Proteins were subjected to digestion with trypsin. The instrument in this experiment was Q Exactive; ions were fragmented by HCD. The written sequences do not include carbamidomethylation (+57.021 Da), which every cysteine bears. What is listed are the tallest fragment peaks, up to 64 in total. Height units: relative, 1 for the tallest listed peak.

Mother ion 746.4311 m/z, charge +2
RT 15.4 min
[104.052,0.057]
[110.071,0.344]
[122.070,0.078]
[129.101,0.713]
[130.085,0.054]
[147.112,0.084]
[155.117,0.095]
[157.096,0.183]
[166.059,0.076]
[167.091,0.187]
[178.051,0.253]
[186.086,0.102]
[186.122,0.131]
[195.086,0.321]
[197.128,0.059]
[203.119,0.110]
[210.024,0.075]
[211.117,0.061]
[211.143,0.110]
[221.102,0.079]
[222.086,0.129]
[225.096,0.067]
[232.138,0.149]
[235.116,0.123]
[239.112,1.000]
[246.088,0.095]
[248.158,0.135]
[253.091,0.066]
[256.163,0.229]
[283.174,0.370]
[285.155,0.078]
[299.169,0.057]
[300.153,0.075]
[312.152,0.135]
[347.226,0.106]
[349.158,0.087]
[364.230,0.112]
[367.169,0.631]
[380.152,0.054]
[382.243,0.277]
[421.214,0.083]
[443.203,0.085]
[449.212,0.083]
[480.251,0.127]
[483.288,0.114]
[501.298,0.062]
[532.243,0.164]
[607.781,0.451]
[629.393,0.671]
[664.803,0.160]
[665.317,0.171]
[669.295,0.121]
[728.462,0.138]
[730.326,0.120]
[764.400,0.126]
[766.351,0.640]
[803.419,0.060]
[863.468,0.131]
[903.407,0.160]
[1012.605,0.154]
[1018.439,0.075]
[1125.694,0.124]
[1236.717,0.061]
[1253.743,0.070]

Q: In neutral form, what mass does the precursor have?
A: Neutral mass = 2 × (m/z − 1.00728) = 1490.848 Da.

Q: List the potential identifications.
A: THQIGQVVPGKVTK
Estimated confidence: high, 99%

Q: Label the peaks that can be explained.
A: y1 (147.112), y2 (248.158), y3 (347.226), y6 (629.393), y7 (728.462), y10 (1012.605), y11 (1125.694), y12 (1253.743), b2 (239.112), b3 (367.169), b4 (480.251), b7 (764.400), b8 (863.468), y1-H2O (129.101), y1-NH3 (130.085), y12-NH3 (1236.717), b2-H2O (221.102), b3-H2O (349.158), a2 (211.117), internal-PGK (283.174), internal-GQV (285.155), internal-QIG (299.169), internal-VPGK (382.243), internal-PGKVT (483.288), Imm-H (110.071)